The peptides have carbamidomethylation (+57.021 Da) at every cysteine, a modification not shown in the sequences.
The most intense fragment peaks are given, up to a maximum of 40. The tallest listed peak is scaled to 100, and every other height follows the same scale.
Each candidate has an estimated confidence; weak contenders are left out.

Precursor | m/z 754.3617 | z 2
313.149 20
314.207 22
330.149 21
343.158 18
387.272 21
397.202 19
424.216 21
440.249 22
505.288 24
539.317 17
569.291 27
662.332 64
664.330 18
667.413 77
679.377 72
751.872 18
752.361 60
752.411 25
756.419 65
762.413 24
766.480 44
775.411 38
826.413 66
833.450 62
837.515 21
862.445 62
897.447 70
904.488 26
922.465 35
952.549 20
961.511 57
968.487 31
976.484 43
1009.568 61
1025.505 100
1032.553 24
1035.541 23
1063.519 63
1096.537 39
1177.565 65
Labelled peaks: 1177.565 -> y11, 662.332 -> y6, 1063.519 -> y10, 862.445 -> y8, 976.484 -> y9, 775.411 -> y7, 313.149 -> b4-H2O
Suggested sequence: GSSVNSNSLGDLMAR - probable
Mods: none
Theoretical neutral mass: 1506.7097 Da
Precursor mass error: -0.5 ppm
Explained intensity: 22%
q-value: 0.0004
Precursor neutral mass: 1506.709 Da
Residues whose order the peaks leave open: G1-V4, G10-R15

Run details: The origin of the sample is Arabidopsis thaliana. Conditions of this sample: extract: IgG bead affinity purification, in-gel tryptic digest. Enzyme used for proteolysis: trypsin. For these measurements the instrument was maXis.